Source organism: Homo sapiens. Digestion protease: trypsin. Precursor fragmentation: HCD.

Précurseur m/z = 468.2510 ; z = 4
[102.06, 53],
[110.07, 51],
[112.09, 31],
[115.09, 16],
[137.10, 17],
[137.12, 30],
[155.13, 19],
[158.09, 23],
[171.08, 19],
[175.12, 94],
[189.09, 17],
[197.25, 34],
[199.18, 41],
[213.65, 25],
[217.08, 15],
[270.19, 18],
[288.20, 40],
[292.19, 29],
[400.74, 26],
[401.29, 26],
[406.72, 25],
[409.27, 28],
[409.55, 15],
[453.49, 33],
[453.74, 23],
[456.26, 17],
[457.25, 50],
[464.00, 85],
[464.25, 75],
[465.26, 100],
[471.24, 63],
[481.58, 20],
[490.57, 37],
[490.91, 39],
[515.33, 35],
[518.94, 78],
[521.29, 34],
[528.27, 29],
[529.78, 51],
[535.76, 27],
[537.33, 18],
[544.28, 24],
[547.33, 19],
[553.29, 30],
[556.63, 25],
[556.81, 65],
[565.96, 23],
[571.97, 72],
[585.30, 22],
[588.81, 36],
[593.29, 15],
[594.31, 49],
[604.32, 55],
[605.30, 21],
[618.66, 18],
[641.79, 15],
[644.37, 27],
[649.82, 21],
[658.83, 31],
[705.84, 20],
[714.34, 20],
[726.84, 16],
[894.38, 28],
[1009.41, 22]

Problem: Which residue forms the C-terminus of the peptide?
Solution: R, that is, arginine.

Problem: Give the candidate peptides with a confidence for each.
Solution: RLRQEEEERENLLR
ID confidence: 99%

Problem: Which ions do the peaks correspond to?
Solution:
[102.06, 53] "imm. E",
[110.07, 51] "?",
[112.09, 31] "imm. R-NH3",
[115.09, 16] "?",
[137.10, 17] "?",
[137.12, 30] "?",
[155.13, 19] "?",
[158.09, 23] "y1-NH3",
[171.08, 19] "?",
[175.12, 94] "y1",
[189.09, 17] "?",
[197.25, 34] "?",
[199.18, 41] "?",
[213.65, 25] "b3^2",
[217.08, 15] "?",
[270.19, 18] "b2",
[288.20, 40] "y2",
[292.19, 29] "?",
[400.74, 26] "y6^2",
[401.29, 26] "y3",
[406.72, 25] "b6^2",
[409.27, 28] "b3-NH3",
[409.55, 15] "b9^3",
[453.49, 33] "?",
[453.74, 23] "?",
[456.26, 17] "y7-H2O^2",
[457.25, 50] "?",
[464.00, 85] "prec-NH3^4",
[464.25, 75] "prec-NH3^4 isotope",
[465.26, 100] "y7^2",
[471.24, 63] "b7^2",
[481.58, 20] "?",
[490.57, 37] "b11^3",
[490.91, 39] "b11^3 isotope",
[515.33, 35] "y4",
[518.94, 78] "?",
[521.29, 34] "?",
[528.27, 29] "b12^3",
[529.78, 51] "y8^2",
[535.76, 27] "b8^2",
[537.33, 18] "b4-NH3",
[544.28, 24] "?",
[547.33, 19] "?",
[553.29, 30] "?",
[556.63, 25] "?",
[556.81, 65] "?",
[565.96, 23] "b13^3",
[571.97, 72] "y13^3",
[585.30, 22] "y9-H2O^2",
[588.81, 36] "?",
[593.29, 15] "?",
[594.31, 49] "y9^2",
[604.32, 55] "?",
[605.30, 21] "b9-NH3^2",
[618.66, 18] "?",
[641.79, 15] "?",
[644.37, 27] "y5",
[649.82, 21] "y10-H2O^2",
[658.83, 31] "y10^2",
[705.84, 20] "?",
[714.34, 20] "y11-NH3^2",
[726.84, 16] "b11-NH3^2",
[894.38, 28] "?",
[1009.41, 22] "?"

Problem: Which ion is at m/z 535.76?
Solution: The peak at m/z 535.76 comes from b8^2, that is, the first 8 residues (RLRQEEEE), charge 2+.

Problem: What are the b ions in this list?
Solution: b2, b3, b6, b7, b8, b9, b11, b12 and b13.

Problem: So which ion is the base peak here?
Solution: The ion at m/z 465.26 is y7^2, corresponding to the last 7 residues (ERENLLR), charge 2+.

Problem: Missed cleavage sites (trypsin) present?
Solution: Missed cleavages: 3; C-terminal to R1, R3 and R9.